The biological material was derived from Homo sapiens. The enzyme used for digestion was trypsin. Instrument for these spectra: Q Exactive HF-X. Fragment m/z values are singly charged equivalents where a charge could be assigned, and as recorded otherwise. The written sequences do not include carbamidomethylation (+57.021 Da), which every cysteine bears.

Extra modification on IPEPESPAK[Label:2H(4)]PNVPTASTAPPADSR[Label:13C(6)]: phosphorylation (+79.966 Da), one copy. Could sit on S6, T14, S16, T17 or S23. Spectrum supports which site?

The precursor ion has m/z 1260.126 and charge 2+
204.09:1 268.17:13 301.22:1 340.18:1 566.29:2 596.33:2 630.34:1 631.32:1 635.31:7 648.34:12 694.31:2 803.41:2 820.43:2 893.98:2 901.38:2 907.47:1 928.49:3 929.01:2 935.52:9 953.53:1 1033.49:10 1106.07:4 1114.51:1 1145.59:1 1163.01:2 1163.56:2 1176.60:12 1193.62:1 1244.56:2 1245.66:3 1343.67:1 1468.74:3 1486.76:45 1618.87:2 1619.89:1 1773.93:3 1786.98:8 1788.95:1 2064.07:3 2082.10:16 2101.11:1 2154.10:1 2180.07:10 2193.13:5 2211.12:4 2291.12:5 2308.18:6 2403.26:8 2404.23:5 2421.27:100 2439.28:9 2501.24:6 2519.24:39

The modification lies on S6, hence IPEPES[Phospho]PAK[Label:2H(4)]PNVPTASTAPPADSR[Label:13C(6)]. A fit to y12 at 1176.60, y15 at 1486.76 and y18 at 1786.98 is obtained with S6 and not with T14. S6 fits y12 at 1176.60, y15 at 1486.76 and y18 at 1786.98; the alternative, S16, fails to. The ion evidence from y12 at 1176.60, y15 at 1486.76 and y18 at 1786.98 matches a modified S6 and not a modification on T17.

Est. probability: 0.99
Fragment matches: y2 = 268.17, y6 = 648.34, y8 = 820.43, y9 = 907.47, y12 = 1176.60, y15 = 1486.76, y16 = 1618.87, y18 = 1786.98, y18^2 = 893.98, y21 = 2180.07, b3 = 340.18, b5 = 566.29, b8 = 901.38, b9 = 1033.49, b11 = 1244.56, b12 = 1343.67, y6-H2O = 630.34, y6-NH3 = 631.32, y15-H2O = 1468.74, y19-H3PO4^2 = 928.49, y21-H3PO4 = 2082.10, y22-H3PO4 = 2211.12, y22-H2O = 2291.12, y22-H3PO4^2 = 1106.07, y23-H3PO4 = 2308.18, b6-H3PO4 = 635.31, b8-H3PO4 = 803.41, b9-H3PO4 = 935.52, b12-H3PO4 = 1245.66, b18-H3PO4 = 1773.93, b22-H3PO4 = 2154.10, prec = 2519.24, internal PAK[Label:2H(4)] = 301.22, internal PES[Phospho]PAK[Label:2H(4)] = 694.31